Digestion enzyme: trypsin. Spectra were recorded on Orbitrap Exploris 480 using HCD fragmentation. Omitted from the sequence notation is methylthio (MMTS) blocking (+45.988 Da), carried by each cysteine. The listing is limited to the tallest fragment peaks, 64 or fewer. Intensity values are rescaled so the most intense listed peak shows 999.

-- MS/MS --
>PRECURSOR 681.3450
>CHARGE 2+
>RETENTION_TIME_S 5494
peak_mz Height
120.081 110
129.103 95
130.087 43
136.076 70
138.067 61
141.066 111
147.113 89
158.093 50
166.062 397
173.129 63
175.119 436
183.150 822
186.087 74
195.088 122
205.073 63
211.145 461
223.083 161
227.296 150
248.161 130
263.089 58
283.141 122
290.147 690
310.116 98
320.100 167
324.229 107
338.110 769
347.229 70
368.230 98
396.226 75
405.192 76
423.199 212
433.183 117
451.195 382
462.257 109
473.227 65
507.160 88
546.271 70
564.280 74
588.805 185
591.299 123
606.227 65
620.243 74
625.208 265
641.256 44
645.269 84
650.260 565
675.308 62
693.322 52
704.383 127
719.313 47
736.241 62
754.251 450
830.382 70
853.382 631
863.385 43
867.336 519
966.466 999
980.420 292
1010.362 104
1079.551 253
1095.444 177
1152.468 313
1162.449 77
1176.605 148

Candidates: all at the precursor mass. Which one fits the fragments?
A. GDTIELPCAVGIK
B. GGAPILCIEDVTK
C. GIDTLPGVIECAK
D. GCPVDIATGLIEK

Candidate B, GGAPILCIEDVTK.

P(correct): 99%
Fragment assignments: y(1)-18 (129.103) | y(1)-17 (130.087) | y(1) (147.113) | a(3) (158.093) | b(3) (186.087) | y(2) (248.161) | b(4) (283.141) | internal PIL (324.229) | y(3) (347.229) | a(5) (368.230) | b(5) (396.226) | y(4) (462.257) | internal PILC (473.227) | internal CIED (507.160) | y(10)^2 (588.805) | y(5) (591.299) | y(6) (704.383) | y(7) (853.382) | y(8) (966.466) | y(9) (1079.551) | y(10) (1176.605)